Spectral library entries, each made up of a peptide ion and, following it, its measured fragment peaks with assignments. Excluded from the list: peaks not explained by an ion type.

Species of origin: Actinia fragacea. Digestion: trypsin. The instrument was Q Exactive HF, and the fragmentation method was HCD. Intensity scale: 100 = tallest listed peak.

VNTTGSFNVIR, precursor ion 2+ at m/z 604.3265
120.081	18	Imm-F
175.108	6	int. TT-CO
175.119	27	y1+
185.092	10	int. TT-H2O
185.165	77	int. VI-CO
186.124	11	a2+
188.103	6	int. NT-CO
197.092	20	b2-NH3+
198.087	6	int. NT-H2O
203.103	6	int. TT
213.160	25	int. VI
214.119	52	b2+
216.098	15	int. NT
288.203	11	y2+
297.156	10	b3-H2O+
315.166	10	b3+
387.272	6	y3+
488.764	6	y9-H2O++
501.314	15	y4+
545.785	10	y10-H2O++
648.383	17	y5+
735.415	24	y6+
792.435	100	y7+
893.483	69	y8+
994.528	65	y9+
1108.577	13	y10+
Estimated confidence: 99%

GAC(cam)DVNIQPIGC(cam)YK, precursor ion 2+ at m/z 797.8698
101.071	22	a2+
129.103	28	y1-H2O+
133.043	28	Imm-C(cam)
136.076	21	Imm-Y
147.113	16	y1+
289.096	17	b3+
310.176	13	y2+
396.224	12	int. QPIG
404.123	21	b4+
527.229	30	y4+
730.316	12	b7+
737.364	100	y6+
848.398	43	y7-NH3+
865.427	11	y7+
978.503	18	y8+
1092.552	39	y9+
1306.648	11	y11+
Estimated confidence: 99%

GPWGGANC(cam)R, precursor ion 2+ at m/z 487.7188
112.088	8	Imm-R-NH3
127.087	67	a2+
133.043	16	Imm-C(cam)
155.082	64	b2+
158.093	11	y1-NH3+
159.092	54	Imm-W
175.119	55	y1+
402.166	9	y7-NH3++
577.251	27	y5+
634.272	100	y6+
820.351	52	y7+
Estimated confidence: 98%

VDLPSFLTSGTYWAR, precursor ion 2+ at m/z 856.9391
120.081	12	Imm-F
136.076	3	Imm-Y
157.097	10	int. PS-CO
159.092	2	Imm-W
167.082	11	int. PS-H2O
175.119	9	y1+
183.149	2	int. LP-CO
185.092	20	int. PS
187.108	6	a2+
211.145	3	int. LP
215.103	25	b2+
233.165	3	int. FL-CO
235.108	3	int. SF
246.156	8	y2+
261.160	2	int. FL
280.166	2	int. LPS-H2O
298.176	3	int. LPS
314.150	21	int. PSF-H2O
328.187	8	b3+
332.161	28	int. PSF
432.235	7	y3+
445.245	14	int. LPSF
494.261	2	b5-H2O+
546.293	4	int. PSFLT
595.297	6	y4+
641.327	3	b6-H2O+
659.337	6	b6+
684.340	7	y12-H2O++
693.345	23	y12++
696.346	6	y5+
749.887	5	y13++
753.367	26	y6+
840.399	51	y7+
923.435	4	y8-H2O+
941.446	100	y8+
1036.521	3	y9-H2O+
1054.530	60	y9+
1201.598	33	y10+
1270.621	3	y11-H2O+
1288.630	36	y11+
1367.676	4	y12-H2O+
1385.683	60	y12+
Estimated confidence: 99%

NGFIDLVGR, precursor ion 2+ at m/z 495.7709
120.080	100	Imm-F
144.076	5	a2+
172.071	14	b2+
175.118	11	y1+
201.122	15	int. ID-CO
229.117	10	int. ID
232.140	6	y2+
302.113	5	b3-NH3+
319.139	20	b3+
331.207	7	y3+
444.291	15	y4+
559.316	36	y5+
672.399	29	y6+
819.466	6	y7+
876.490	4	y8+
Estimated confidence: 99%

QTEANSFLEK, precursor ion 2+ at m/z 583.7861
101.071	38	a1+
102.055	79	Imm-E
120.080	48	Imm-F
129.102	71	y1-H2O+
130.086	45	y1-NH3+
147.112	100	y1+
202.118	15	a2+
212.102	25	b2-H2O+
213.086	36	b2-NH3+
230.112	19	b2+
258.144	49	y2-H2O+
276.154	46	y2+
341.144	13	b3-H2O+
342.127	30	b3-NH3+
349.149	22	int. NSF
389.237	42	y3+
536.306	21	y4+
574.778	67	p-H2O++
613.253	28	b6-H2O+
623.337	35	y5+
737.378	49	y6+
760.320	27	b7-H2O+
808.415	47	y7+
873.407	21	b8-H2O+
919.449	14	y8-H2O+
937.457	46	y8+
1002.445	13	b9-H2O+
Estimated confidence: 99%